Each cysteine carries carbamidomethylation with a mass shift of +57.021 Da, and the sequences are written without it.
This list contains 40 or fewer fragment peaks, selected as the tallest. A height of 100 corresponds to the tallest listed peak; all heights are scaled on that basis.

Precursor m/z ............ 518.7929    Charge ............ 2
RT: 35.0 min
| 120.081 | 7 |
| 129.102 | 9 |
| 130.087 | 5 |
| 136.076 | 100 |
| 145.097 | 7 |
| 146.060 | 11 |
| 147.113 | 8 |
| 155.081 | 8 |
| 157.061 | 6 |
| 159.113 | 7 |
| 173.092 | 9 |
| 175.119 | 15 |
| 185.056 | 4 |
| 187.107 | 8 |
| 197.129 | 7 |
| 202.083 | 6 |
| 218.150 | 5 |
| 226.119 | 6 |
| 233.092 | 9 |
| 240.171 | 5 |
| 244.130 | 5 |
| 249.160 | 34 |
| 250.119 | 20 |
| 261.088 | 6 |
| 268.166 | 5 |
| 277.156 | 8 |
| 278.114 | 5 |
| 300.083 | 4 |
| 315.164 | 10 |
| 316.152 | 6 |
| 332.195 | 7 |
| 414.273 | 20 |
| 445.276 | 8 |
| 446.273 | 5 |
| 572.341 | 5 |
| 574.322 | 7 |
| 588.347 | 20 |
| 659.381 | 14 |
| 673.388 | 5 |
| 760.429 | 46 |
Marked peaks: 175.12 is y1; 446.27 is y4; 588.35 is y6; 659.38 is y7; 760.43 is y8; 277.16 is b2; 249.16 is a2; 145.10 is int TA-CO; 155.08 is int TA-H2O; 173.09 is int TA; 226.12 is int TAA-H2O; 244.13 is int TAA; 315.16 is int TAAA; 136.08 is imm. Y
Proposed peptide: YLTAAATAVR
Confidence: 0.99
Competing matches: none in contention
PTMs: none; Chemical formula: C46H77N13O14; Precursor mass error: -0.0 ppm; Bond coverage: 5 of 9; Organism: Proteus mirabilis; Measured neutral mass: 1035.571 Da; Specificity: one end was not made by the enzyme

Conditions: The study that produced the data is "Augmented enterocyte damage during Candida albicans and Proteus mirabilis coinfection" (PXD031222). The study covers Candida albicans and Proteus mirabilis HI4320. Sample conditions: strain: HI4320; medium: KBM cell culture medium; treatment: none (unconditioned medium); time: 5 h. The enzyme used for digestion was trypsin. MS used: Q Exactive HF.